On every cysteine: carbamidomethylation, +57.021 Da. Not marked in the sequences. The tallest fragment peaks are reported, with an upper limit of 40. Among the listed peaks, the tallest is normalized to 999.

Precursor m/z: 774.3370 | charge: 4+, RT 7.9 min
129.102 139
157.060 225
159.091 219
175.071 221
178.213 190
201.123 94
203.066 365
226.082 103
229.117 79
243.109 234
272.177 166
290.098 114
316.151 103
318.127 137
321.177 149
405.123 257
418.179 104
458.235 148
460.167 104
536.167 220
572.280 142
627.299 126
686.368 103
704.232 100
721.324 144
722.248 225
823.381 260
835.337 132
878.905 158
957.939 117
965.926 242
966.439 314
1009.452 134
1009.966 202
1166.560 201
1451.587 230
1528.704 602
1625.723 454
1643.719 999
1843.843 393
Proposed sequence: SDSDMWINQSSSLDSSTSSQEHLNHSSK 0.99
Theoretical neutral mass: 3093.3218 Da
Mass error: -0.9 ppm
Explained intensity: 78%
Cleavages seen: 18 of 27
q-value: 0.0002
Residues whose order the peaks leave open: S1-D2, N8-Q9, S16-T17, S19-L23, S26-K28
Peak annotations:
129.102 139 y1-H2O
157.060 225 ?
159.091 219 imm(W)
175.071 221 a2
178.213 190 ?
201.123 94 internal-SL
203.066 365 b2
226.082 103 ?
229.117 79 internal-LD
243.109 234 internal-NQ
272.177 166 ?
290.098 114 b3
316.151 103 internal-SLD
318.127 137 internal-MW
321.177 149 y3
405.123 257 b4
418.179 104 ?
458.235 148 y4
460.167 104 ?
536.167 220 b5
572.280 142 y5
627.299 126 y11++
686.368 103 ?
704.232 100 b6-H2O
721.324 144 y13++
722.248 225 b6
823.381 260 ?
835.337 132 b7
878.905 158 y16++
957.939 117 ?
965.926 242 y18++
966.439 314 ?
1009.452 134 y19++
1009.966 202 ?
1166.560 201 y10
1451.587 230 b13
1528.704 602 y14
1625.723 454 y15-H2O
1643.719 999 y15
1843.843 393 y17

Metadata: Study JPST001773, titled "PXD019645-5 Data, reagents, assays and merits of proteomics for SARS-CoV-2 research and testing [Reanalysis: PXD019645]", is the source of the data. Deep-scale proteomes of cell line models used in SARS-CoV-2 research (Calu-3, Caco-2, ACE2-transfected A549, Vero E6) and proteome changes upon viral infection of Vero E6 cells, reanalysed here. Enzymatic digestion was performed using trypsin. Acquired on Orbitrap Fusion Lumos.